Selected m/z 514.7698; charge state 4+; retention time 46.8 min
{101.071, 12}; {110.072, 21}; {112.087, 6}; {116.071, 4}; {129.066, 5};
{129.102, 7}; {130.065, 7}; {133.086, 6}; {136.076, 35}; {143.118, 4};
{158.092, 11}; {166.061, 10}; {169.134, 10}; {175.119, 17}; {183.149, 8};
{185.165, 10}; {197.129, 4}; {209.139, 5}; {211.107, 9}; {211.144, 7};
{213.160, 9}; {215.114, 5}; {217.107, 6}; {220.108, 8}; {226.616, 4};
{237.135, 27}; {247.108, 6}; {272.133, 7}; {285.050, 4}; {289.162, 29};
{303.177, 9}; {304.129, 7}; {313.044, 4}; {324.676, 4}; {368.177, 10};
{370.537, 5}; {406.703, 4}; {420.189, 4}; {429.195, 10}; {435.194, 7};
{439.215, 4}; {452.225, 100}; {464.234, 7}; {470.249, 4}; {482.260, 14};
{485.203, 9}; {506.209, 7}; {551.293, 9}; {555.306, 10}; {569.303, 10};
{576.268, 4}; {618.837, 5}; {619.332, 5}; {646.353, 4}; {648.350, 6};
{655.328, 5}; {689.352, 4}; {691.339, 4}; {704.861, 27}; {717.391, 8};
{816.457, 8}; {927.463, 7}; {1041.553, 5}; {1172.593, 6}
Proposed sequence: VHMAHITHPLVGDPVYGGR, 0.99
Elemental formula: C92H142N28O24S
Cleavages seen: 13 of 18
Fragment annotation:
imm H: 110.072
imm R-NH3: 112.087
imm Y: 136.076
y1-NH3: 158.092
internal PV-CO: 169.134
y1: 175.119
internal PL-CO: 183.149
internal LV-CO: 185.165
internal PV: 197.129
a2: 209.139
b4-H2O++: 211.107
internal PL: 211.144
internal LV: 213.160
y2-NH3: 215.114
b4++: 220.108
y4++: 226.616
b2: 237.135
y3-NH3: 272.133
y3: 289.162
y6++: 324.676
b3: 368.177
y4-NH3: 435.194
b4: 439.215
y4: 452.225
b8++: 464.234
internal PLVGD: 482.260
y5: 551.293
b10++: 569.303
b5: 576.268
b11++: 618.837
y6: 648.350
b6: 689.352
b13++: 704.861
b8: 927.463

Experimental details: The peptides come from proteins digested with trypsin. Instrument: Q Exactive HF, HCD.